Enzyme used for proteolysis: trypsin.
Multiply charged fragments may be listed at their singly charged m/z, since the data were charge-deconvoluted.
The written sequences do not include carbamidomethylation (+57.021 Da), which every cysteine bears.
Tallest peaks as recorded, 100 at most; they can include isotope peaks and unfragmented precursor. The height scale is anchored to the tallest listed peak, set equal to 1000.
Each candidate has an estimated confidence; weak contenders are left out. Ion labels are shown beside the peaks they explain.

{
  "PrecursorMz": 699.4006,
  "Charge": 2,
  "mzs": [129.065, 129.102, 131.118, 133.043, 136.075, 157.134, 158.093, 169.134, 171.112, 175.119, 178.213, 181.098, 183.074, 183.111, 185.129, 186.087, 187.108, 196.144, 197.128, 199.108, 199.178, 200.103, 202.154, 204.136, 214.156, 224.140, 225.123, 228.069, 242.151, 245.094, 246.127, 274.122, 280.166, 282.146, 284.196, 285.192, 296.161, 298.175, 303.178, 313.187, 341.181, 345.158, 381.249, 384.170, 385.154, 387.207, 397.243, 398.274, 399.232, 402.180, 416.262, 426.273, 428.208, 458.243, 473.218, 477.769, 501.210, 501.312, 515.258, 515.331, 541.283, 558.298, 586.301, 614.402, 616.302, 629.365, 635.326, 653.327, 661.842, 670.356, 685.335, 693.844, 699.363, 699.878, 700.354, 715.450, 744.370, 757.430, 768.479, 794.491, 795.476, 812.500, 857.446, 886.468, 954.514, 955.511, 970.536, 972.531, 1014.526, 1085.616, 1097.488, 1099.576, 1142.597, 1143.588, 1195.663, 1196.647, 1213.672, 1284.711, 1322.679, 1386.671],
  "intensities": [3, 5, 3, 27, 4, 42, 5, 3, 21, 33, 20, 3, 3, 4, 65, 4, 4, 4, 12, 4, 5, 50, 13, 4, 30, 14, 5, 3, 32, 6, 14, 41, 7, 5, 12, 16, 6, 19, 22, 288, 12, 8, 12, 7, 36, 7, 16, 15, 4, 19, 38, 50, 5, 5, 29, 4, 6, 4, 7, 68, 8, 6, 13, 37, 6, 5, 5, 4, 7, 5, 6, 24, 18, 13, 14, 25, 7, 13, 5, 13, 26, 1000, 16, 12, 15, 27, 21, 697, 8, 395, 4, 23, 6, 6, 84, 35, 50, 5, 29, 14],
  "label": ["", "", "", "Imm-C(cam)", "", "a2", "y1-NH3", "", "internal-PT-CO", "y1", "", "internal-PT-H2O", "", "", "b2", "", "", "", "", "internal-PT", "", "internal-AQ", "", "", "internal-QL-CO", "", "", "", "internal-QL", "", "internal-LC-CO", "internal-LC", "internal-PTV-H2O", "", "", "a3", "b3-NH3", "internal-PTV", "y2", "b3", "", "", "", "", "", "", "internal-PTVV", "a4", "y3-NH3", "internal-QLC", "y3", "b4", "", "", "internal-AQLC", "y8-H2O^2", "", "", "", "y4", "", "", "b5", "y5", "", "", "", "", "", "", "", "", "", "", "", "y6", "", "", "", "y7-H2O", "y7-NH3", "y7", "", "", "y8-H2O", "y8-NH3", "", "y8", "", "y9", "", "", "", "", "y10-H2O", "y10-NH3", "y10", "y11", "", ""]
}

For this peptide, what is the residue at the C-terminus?
It is arginine (R).

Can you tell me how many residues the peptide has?
The peptide is 12 residues long.

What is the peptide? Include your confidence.
LAQLCPTVVLQR
Confidence: 99%
Other possibilities: -

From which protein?
Cullin-associated NEDD8-dissociated protein 1 (LOC113496611, A0A7E5VTL8, Trichoplusia ni), residues 1153 to 1164.

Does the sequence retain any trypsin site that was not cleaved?
No missed sites.

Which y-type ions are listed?
y1, y2, y3, y4, y5, y6, y7, y8, y9, y10 and y11.